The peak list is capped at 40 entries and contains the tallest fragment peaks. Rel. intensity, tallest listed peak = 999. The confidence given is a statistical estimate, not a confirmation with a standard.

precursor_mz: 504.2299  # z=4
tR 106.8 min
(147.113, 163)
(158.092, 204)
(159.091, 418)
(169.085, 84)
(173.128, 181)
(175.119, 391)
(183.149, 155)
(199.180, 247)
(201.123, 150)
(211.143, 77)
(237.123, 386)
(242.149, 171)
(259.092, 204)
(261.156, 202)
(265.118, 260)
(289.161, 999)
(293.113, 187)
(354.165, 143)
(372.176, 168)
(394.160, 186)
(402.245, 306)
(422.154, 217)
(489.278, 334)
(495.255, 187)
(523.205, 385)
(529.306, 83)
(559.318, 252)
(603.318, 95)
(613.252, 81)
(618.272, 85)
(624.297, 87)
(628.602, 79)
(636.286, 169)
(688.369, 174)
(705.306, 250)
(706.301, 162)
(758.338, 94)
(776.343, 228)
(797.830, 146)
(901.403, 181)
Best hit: IQEGKEPEEFWNSLGGR + a calcium ion in place of two protons (+37.947 Da) (site open) 0.40
What each peak is: y3 at 289.161, immonium W at 159.091, y1 at 175.119, y5 at 489.278, y4 at 402.245, y1-NH3 at 158.092, SL-CO internal at 173.128, b2 at 242.149, b11(2+) at 706.301, SL internal at 201.123, b13-H2O(2+) at 797.830, b3-NH3 at 354.165, y6 at 603.318, b10(2+) at 613.252

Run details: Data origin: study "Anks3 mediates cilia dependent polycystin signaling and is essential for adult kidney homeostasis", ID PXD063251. Origin (species): Mus musculus. Experimental condition: strain: Pkd1 flox/flox; Pax8rtTA; TetOCre; material: primary kidney cell culture; extract: anti-Anks3 immunoprecipitate, 75 kDa gel band. Cleavage enzyme: trypsin. Source instrument: Q Exactive Plus.